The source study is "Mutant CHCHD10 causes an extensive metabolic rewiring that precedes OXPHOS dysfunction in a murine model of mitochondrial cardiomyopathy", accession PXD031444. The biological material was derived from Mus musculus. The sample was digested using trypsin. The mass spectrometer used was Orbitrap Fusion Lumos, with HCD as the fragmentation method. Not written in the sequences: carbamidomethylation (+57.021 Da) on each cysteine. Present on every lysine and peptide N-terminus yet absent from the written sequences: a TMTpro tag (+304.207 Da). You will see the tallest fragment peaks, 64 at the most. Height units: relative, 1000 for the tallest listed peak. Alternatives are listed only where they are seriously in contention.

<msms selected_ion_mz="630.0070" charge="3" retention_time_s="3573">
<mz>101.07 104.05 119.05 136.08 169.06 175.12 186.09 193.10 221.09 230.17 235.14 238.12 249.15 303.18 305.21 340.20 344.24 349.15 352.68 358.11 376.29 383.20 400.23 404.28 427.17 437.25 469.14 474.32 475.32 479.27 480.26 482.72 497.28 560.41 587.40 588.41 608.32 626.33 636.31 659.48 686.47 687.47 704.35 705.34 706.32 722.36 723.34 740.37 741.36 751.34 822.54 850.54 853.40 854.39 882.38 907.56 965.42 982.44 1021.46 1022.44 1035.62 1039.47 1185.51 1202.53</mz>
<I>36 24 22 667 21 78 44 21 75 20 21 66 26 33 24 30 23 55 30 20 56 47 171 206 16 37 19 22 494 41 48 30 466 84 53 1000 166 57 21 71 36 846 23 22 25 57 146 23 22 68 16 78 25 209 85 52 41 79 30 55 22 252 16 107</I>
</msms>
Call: no reliable match
Measured neutral mass: 1886.999 Da